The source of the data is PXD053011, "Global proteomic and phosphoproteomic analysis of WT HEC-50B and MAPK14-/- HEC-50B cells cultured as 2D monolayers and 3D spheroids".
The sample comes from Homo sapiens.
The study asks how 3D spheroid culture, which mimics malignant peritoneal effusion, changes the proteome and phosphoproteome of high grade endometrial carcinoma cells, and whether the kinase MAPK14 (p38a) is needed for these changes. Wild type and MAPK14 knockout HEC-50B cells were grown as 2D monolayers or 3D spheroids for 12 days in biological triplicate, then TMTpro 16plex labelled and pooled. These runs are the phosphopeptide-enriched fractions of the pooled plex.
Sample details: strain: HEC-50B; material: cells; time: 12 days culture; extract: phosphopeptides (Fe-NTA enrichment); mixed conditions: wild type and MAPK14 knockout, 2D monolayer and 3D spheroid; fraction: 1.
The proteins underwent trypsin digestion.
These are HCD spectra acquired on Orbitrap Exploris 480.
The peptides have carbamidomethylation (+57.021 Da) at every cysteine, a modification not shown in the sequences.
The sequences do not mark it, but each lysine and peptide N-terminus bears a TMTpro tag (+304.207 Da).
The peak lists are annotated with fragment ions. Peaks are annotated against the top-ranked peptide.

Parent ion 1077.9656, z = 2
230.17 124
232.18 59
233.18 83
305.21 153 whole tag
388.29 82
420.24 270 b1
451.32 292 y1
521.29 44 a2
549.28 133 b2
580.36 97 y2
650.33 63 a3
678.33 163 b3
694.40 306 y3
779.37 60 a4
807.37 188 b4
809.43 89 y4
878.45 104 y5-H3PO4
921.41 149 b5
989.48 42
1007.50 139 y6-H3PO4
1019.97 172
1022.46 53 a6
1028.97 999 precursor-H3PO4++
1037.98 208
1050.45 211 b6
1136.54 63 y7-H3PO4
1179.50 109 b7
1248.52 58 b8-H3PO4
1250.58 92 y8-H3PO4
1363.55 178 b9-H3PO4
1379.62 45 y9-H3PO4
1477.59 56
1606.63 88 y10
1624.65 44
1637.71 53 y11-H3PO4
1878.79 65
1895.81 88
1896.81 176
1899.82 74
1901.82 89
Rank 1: DEEENEES[Phospho]DNEK [firm, 99%]
Mods: phosphorylation on S8; Elemental formula: C71[13C]14H134N17[15N]4O41P; Calculated monoisotopic mass: 2153.9135 Da; Error: +1.5 ppm; Matched intensity: 76%; Cleavages seen: 11 of 11; From protein: DNA topoisomerase 2-alpha (TOP2A, P11388); Protein positions: 1099-1110; Taxon: Homo sapiens; Termini: one end was not made by the enzyme; Residues the ladder does not order: none